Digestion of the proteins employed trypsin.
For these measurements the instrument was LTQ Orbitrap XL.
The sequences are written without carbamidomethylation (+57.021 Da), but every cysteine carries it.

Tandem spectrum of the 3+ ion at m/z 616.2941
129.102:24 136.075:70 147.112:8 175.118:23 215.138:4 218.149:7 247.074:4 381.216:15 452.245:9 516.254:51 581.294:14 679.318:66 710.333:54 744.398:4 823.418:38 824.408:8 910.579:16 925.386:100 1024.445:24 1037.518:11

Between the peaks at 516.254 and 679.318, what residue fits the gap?
Subtraction gives 163.064, which matches the residue mass of tyrosine (Y) (163.063).

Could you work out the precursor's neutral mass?
Taking the proton mass 1.00728 off the m/z and then multiplying by 3 gives 1845.860 Da.

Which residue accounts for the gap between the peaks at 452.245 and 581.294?
Gap: 129.049 | Match: glutamate (E) | Residue mass: 129.043

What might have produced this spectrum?
RFPDYMDVLEEAYAK, 99%

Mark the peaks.
129.102 = y1-H2O, 136.075 = Y immonium, 147.112 = y1, 218.149 = y2, 247.074 = int(MD), 381.216 = y3, 452.245 = y4, 516.254 = b4, 581.294 = y5, 679.318 = b5, 710.333 = y6, 823.418 = y7, 925.386 = b7, 1024.445 = b8, 1037.518 = y9

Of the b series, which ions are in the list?
b4, b5, b7 and b8.